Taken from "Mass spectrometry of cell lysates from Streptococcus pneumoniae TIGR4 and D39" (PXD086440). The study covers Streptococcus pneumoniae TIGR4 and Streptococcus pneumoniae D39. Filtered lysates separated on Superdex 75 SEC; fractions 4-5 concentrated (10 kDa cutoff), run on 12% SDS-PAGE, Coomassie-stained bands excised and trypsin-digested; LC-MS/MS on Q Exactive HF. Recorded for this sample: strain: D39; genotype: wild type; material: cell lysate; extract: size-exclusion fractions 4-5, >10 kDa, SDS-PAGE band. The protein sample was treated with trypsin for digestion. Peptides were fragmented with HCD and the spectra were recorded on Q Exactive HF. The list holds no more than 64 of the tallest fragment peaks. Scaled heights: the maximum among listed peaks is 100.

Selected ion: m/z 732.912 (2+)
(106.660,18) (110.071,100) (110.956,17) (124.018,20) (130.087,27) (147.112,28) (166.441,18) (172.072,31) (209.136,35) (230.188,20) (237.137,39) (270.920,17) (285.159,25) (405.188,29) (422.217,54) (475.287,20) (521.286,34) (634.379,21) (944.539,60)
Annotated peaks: 110.071 (immonium H); 130.087 (y(1)-NH3); 147.112 (y(1)); 172.072 (b(2)); 237.137 (int(HV)); 285.159 (b(3)); 405.188 (b(4)-NH3); 422.217 (b(4)); 475.287 (y(4)); 521.286 (b(5)); 634.379 (b(6)); 944.539 (y(8))
Likeliest peptide: NGIHVIDLQQTVK
Probability: 99%
Elemental formula: C64H109N19O20 | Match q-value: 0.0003